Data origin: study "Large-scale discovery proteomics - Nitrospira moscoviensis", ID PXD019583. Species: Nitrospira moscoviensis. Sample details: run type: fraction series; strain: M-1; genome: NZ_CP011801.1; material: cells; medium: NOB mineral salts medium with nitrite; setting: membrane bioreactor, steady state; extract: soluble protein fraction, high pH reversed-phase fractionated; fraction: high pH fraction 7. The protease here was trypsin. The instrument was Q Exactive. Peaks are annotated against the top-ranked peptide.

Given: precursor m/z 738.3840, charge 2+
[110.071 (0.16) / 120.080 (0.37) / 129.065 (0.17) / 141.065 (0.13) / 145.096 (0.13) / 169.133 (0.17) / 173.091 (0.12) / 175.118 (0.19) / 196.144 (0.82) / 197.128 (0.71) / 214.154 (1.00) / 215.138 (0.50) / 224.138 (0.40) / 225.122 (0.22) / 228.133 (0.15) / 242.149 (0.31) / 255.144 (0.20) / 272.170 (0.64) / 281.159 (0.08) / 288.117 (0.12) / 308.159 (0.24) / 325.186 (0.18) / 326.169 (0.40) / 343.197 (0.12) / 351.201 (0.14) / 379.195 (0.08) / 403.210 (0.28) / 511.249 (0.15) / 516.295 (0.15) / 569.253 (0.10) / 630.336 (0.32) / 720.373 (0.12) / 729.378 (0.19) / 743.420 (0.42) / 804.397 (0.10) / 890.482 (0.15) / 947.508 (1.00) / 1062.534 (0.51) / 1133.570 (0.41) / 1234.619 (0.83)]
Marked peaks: F immonium (120.080) | TA-CO internal (145.096) | TA internal (173.091) | y1 (175.118) | LT-H2O internal (197.128) | a2 (214.154) | LT internal (215.138) | b2-H2O (224.138) | b2-NH3 (225.122) | LN internal (228.133) | b2 (242.149) | y2-NH3 (255.144) | y2 (272.170) | TAD internal (288.117) | b3-H2O (325.186) | b3-NH3 (326.169) | b3 (343.197) | y3 (403.210) | b5-H2O (511.249) | y4 (516.295) | b6-NH3 (569.253) | y5 (630.336) | parent-H2O^2+ (729.378) | y6 (743.420) | y7 (890.482) | y8 (947.508) | y9 (1062.534) | y10 (1133.570) | y11 (1234.619)
Putative peptide: QLTADGFLNLMPR (prob. 99%)
PTMs: none
Monoisotopic mass: 1474.7602 Da
Error: -4.6 ppm
Bond coverage: 11 of 12
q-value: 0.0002
Protein: Protein TolB (tolB, A0A0K2GGW8)
Residues: 203-215
Species: Nitrospira moscoviensis
Precursor neutral mass: 1474.753 Da